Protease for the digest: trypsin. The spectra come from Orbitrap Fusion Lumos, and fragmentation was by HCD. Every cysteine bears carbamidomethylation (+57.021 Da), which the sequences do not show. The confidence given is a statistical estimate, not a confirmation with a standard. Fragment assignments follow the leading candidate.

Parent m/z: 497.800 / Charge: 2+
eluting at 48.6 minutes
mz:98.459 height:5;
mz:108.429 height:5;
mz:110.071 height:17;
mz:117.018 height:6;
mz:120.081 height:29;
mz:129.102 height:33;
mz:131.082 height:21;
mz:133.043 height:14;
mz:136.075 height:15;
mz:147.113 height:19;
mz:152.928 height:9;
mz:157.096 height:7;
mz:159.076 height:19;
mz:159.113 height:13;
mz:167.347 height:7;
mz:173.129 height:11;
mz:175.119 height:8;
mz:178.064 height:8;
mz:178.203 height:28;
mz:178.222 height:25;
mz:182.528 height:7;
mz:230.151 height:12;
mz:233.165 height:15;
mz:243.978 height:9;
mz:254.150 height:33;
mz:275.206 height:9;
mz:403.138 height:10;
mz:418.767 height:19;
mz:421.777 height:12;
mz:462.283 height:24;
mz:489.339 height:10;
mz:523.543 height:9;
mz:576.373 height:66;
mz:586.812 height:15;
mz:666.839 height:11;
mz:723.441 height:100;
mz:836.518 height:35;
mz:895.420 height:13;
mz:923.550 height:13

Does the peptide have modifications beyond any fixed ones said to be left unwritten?
No modification to report.

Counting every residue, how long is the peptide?
The peptide is 9 residues long.

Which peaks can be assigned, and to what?
147.11 = y1 +K, 275.21 = y2 +K, 489.34 = y4 +IT, 576.37 = y5 +S, 723.44 = y6 +F, 836.52 = y7 +L, 418.77 = y7(2+), 923.55 = y8 +S, 462.28 = y8(2+), 159.08 = b2 +AS, 129.10 = y1-H2O, 254.15 = b3-H2O, 131.08 = a2, 230.15 = TK internal, 120.08 = F immonium

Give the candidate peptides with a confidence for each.
* ASLFSITKK (0.99)